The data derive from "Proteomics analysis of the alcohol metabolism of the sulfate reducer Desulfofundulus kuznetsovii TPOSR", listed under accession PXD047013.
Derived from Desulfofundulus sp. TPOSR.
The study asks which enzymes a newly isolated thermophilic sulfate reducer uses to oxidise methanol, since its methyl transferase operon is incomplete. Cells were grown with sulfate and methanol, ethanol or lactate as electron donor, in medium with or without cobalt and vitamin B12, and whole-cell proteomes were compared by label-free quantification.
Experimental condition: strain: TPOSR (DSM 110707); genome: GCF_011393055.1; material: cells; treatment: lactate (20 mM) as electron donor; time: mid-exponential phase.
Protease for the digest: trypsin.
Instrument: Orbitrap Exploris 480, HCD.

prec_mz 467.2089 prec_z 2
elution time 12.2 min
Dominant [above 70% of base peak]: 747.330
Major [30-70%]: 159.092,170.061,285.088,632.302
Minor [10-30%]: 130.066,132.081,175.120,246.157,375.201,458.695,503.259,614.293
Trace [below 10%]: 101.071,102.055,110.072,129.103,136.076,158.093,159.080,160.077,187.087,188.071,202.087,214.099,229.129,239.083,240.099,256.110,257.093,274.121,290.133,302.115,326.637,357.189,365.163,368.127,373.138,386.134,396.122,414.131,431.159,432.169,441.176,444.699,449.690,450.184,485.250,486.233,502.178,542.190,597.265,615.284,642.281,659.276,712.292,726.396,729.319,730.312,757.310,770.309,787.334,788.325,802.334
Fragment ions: 503.259 y5 | 632.302 y6 | 747.330 y7 | 302.115 b2 | 431.159 b3 | 485.250 y5-H2O | 486.233 y5-NH3 | 614.293 y6-H2O | 729.319 y7-H2O | 365.163 y7-H2O^2+ | 274.121 a2 | 458.695 parent-NH3^2+ | 102.055 E immonium | 159.092 W immonium
Proposed sequence: WDEAAGRE (60%)